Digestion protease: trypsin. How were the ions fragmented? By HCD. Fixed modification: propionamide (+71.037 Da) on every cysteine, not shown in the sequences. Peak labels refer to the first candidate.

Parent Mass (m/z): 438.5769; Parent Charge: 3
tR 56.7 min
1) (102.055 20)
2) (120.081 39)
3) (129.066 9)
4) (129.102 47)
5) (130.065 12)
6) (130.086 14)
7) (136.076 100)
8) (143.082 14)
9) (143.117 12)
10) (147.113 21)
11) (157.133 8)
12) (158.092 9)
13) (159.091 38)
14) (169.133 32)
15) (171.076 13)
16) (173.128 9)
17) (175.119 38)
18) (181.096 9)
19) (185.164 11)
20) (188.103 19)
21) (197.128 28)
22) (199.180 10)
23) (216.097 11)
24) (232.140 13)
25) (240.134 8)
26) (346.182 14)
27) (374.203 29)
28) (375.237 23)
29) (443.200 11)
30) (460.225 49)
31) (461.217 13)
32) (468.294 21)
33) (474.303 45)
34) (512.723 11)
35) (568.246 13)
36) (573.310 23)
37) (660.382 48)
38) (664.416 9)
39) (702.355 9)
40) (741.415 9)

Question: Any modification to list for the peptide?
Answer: No, there is none to report.

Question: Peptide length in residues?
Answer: Number of residues: 12.

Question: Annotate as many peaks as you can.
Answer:
175.12: y1 +R
232.14: y2 +G
346.18: y3 +N
460.23: y4 +N
573.31: y5 +I
702.36: y6 +E
741.42: b7
158.09: y1-NH3
443.20: y4-NH3
240.13: b2-H2O
102.06: a1

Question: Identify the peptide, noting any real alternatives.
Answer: EKGLLAEINNGR 98%

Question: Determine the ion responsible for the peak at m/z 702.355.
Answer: The signal at m/z 702.355 corresponds to y6, namely the last 6 residues (EINNGR), charge 1+.

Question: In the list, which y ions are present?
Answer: y1, y2, y3, y4, y5 and y6.

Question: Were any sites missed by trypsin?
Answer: Count: 1. Location: after K2.

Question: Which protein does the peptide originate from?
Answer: Chlorophyll a-b binding protein, chloroplastic (PANT1444_LOCUS19392, A0A7S0I1P5, Phaeocystis antarctica), residues 40 to 51.